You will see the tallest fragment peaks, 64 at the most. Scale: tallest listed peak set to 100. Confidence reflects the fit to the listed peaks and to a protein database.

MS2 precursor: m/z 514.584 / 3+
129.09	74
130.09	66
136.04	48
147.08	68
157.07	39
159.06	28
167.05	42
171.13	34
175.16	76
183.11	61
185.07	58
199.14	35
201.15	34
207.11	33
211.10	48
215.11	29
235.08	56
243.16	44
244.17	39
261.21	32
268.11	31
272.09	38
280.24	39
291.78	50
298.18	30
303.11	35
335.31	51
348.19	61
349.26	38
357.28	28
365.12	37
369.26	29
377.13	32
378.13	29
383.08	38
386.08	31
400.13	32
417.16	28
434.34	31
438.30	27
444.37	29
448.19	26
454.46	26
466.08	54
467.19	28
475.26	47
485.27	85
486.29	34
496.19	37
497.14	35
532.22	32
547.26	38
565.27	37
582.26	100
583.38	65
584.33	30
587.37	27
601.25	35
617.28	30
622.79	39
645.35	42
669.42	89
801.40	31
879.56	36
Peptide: LPSPTS(ph)PLSPHSNK
Estimated probability: 60%
Also possible: LPS(ph)PTSPLSPHSNK (30%); LPSPT(ph)SPLSPHSNK (5%)
Localization is not certain.
Source protein: Protein piccolo (Pclo, Q9QYX7); Organism: Mus musculus
Fragment annotation, assuming the first:
ion	m/z
y1+	147.08
y2+	261.21
y3+	348.19
y4+	485.27
y5+	582.26
y6+	669.42
y11++	622.79
b2+	211.10
b3+	298.18
b5+	496.19
y1-H2O+	129.09
y12-H3PO4++	617.28
a2+	183.11
y2-H2O+ or y4++	243.16
y4+ isotope	486.29

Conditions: The material is from Mus musculus. Mass spectrometer: Orbitrap Fusion Lumos. MS2 resolution: low (0.5 m/z tolerance).